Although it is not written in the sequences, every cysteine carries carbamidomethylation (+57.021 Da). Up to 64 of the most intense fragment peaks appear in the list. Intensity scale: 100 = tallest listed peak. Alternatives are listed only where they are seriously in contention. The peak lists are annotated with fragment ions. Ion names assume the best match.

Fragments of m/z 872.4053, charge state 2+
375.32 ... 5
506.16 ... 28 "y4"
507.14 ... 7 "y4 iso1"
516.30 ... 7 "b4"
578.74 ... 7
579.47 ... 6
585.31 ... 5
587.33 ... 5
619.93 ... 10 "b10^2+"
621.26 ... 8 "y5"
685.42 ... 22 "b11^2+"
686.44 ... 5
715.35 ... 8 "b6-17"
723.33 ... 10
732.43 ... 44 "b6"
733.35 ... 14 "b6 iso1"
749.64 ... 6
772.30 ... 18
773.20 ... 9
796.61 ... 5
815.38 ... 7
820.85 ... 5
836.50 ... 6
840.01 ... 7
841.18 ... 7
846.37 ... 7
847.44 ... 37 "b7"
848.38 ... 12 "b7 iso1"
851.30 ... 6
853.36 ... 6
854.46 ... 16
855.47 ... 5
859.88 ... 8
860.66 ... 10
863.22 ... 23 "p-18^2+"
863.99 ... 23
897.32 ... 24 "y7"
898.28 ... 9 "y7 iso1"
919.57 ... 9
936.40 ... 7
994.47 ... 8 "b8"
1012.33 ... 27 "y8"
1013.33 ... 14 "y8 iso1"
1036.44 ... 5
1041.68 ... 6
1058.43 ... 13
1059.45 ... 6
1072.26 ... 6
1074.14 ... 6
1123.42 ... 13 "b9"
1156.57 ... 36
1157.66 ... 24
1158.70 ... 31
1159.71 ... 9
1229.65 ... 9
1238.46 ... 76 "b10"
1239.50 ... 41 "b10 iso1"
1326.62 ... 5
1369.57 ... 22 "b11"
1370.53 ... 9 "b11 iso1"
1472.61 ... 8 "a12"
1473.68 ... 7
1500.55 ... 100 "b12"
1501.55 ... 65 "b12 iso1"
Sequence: RVFITDDFEDMMPK [99%]
Modifications: none
Molecular formula: C77H118N18O24S2
Explained intensity: 63%
Bonds covered: 8 of 13
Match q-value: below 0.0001
Measured neutral mass: 1742.796 Da
Order not fixed by the main ion series: R1-I4, T5-D6, P13-K14

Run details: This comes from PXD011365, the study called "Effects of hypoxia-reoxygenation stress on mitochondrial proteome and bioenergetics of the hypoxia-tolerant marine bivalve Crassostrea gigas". In terms of species, the sample is from Magallana gigas. Digestion protease: trypsin. Fragments were measured at unit resolution, so match them within 0.5 m/z.